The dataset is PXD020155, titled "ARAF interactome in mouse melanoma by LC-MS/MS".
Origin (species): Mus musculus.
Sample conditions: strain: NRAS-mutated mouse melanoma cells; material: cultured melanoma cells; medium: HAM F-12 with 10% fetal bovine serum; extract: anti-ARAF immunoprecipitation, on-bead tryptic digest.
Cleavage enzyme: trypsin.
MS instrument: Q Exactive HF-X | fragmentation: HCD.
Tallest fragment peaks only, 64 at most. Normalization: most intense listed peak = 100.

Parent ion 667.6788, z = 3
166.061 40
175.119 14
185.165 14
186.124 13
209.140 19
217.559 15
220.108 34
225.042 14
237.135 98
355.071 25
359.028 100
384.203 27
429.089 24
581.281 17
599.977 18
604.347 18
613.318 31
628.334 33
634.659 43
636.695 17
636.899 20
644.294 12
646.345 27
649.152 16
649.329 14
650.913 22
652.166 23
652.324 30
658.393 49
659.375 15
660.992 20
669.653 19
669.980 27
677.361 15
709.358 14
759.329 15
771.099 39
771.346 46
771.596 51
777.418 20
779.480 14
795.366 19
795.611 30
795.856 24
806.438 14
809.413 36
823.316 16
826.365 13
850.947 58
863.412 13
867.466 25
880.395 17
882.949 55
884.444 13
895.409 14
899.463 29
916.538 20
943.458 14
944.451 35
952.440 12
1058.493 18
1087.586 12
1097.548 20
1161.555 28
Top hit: VHFSIGKAPLKDEQEM(ox)R
Posterior probability: 0.90
Modified residues: oxidation on M16; Elemental formula: C87H141N25O27S; Precursor error: -0.2 ppm; Matched intensity: 31%; Backbone bonds with an ion: 7 of 16; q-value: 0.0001; From protein: E3 ubiquitin-protein ligase MYCBP2 (Mycbp2, Q7TPH6); Position in protein: 3039-3055; Species: Mus musculus; Measured neutral mass: 2000.015 Da
Annotated peaks:
y1: 175.119
y6: 823.316
y9: 1161.555
y9++: 581.281
y12++: 709.358
y14++: 809.413
y15++: 882.949
y16+++: 634.659
b2: 237.135
b3: 384.203
y5-CH4SO: 644.294
y6-CH4SO: 759.329
y12-CH4SO++: 677.361
y14-CH4SO++: 777.418
y15-CH4SO++: 850.947
a2: 209.140
precursor-CH4SO+++: 646.345